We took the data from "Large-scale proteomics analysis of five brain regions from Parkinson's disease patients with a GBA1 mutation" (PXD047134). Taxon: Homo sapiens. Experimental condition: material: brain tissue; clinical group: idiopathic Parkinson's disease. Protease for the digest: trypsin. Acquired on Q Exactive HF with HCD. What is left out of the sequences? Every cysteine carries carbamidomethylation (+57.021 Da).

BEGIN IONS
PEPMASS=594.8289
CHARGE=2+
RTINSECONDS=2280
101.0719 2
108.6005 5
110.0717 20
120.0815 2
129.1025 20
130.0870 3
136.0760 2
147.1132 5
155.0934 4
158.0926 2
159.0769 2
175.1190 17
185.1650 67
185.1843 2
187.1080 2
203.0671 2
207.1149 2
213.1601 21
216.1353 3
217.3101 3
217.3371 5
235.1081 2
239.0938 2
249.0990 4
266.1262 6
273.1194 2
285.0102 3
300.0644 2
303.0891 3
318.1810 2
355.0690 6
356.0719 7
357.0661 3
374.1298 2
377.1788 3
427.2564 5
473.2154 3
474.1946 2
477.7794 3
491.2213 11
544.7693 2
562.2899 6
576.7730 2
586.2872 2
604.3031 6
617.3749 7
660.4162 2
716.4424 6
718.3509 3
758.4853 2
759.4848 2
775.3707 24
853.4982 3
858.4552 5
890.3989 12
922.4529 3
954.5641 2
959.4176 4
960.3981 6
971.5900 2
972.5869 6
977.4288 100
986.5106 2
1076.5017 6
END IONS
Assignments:
110.0717: Imm-H
120.0815: Imm-F
158.0926: y(1)-NH3
175.1190: y(1)
207.1149: a(2)
235.1081: b(2)
427.2564: y(7) 2+
473.2154: b(4)
477.7794: y(8) 2+
617.3749: y(5)
716.4424: y(6)
853.4982: y(7)
Putative peptide: SFTHVSINKR - very high
Formula: C52H85N17O15
Mass error: +1.8 ppm
Explained intensity: 15%
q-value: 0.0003
Taxon: Homo sapiens